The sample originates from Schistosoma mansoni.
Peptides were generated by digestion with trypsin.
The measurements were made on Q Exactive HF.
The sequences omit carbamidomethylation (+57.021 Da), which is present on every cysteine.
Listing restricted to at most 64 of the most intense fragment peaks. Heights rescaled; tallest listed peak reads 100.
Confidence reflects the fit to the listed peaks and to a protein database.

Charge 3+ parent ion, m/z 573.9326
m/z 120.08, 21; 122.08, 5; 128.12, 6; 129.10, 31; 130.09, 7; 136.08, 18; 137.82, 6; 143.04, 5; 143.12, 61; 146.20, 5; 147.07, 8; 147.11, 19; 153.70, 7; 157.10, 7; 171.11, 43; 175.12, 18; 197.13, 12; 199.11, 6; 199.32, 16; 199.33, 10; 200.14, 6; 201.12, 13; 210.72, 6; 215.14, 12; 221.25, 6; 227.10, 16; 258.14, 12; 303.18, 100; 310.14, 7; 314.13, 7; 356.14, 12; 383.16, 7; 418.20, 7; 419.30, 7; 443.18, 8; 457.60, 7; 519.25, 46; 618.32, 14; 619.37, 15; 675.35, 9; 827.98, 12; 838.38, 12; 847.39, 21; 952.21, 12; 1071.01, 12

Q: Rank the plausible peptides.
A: AVSPEELM[Oxidation]NDVTDQR, confident, 99%

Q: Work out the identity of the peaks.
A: 143.12 = a(2), 171.11 = b(2), 175.12 = y(1), 199.11 = internal PE-CO, 201.12 = internal VT, 227.10 = internal PE, 258.14 = b(3), 303.18 = y(2), 314.13 = internal SPE, 356.14 = internal PEE, 418.20 = y(3), 443.18 = internal SPEE, 519.25 = y(4), 618.32 = y(5), 847.39 = y(7)

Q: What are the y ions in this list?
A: y1, y2, y3, y4, y5 and y7.

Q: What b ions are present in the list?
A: b2 and b3.